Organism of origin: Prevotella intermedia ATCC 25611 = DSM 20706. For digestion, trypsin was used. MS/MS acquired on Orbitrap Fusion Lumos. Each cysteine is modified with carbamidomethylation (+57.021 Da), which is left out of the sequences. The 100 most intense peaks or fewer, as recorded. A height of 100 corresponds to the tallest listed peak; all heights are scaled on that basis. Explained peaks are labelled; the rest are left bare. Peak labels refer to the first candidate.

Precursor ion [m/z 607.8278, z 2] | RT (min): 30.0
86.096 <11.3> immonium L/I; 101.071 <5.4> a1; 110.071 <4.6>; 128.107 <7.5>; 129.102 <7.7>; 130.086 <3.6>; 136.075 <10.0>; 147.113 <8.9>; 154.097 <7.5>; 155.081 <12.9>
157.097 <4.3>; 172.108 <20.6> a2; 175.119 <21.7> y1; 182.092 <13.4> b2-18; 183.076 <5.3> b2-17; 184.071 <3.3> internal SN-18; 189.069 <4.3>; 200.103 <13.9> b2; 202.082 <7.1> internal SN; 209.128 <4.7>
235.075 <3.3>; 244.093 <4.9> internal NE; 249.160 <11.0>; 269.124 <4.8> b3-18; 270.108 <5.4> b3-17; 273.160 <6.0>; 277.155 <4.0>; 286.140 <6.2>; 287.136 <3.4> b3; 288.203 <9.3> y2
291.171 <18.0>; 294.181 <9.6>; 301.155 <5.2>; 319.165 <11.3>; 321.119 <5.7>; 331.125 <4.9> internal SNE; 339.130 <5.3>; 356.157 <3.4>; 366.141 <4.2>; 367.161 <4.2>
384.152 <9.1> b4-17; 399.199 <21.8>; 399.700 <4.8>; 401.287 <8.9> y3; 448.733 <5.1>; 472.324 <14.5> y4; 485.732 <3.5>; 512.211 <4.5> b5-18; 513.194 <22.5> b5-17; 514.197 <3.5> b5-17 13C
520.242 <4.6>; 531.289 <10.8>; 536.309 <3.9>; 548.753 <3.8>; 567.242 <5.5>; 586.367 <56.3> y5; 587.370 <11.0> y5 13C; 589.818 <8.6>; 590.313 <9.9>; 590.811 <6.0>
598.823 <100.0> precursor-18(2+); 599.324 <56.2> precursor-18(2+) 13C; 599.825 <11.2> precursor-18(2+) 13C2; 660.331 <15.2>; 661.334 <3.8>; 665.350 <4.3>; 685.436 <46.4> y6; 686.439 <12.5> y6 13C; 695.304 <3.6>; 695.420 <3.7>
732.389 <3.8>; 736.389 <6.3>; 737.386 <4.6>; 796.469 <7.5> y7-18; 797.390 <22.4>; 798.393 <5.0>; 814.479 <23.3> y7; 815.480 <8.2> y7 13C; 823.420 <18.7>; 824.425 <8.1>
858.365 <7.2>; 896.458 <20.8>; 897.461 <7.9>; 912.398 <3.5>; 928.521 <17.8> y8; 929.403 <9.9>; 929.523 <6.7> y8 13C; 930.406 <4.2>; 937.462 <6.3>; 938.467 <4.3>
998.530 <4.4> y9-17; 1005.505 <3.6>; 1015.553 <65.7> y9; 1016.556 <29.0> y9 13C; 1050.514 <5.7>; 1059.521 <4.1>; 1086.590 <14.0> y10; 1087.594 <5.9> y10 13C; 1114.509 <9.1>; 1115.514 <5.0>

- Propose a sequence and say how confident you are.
  QASNEVNALIR
Confidence: 99%

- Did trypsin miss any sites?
  Count: 0.